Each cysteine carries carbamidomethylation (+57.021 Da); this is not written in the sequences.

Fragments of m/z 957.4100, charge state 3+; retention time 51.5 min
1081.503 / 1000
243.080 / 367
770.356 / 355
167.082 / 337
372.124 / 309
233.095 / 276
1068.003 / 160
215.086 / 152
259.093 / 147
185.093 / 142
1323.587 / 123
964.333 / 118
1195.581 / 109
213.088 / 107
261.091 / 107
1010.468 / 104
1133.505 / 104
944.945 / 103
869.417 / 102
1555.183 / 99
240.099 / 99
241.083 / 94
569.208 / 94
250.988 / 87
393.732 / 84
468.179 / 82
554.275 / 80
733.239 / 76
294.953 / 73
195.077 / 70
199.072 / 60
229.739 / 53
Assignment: EMEQSMN[+0.9840]MLNSNHELPDVSEFMTR
Estimated confidence: leaning
Alternative assignments: EMEQ[+0.9840]SMNMLNSNHELPDVSEFMTR [doubtful]
The fragments leave the site open.
Protein's organism: Homo sapiens; Neutral mass: 2869.208 Da
Peaks accounted for (best match):
ion	m/z
int. PD-28	185.093
int. PD	213.088
a2	233.095
b2-18	243.080
b2	261.091
b3-18	372.124
y4	554.275
y6	770.356
y7	869.417
y16^2	944.945
b8-18	964.333
y17^2	1010.468
y9	1081.503
y19^2	1133.505

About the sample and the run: Taxonomy: Homo sapiens. Protein digestion was performed with trypsin. Which fragmentation method? HCD.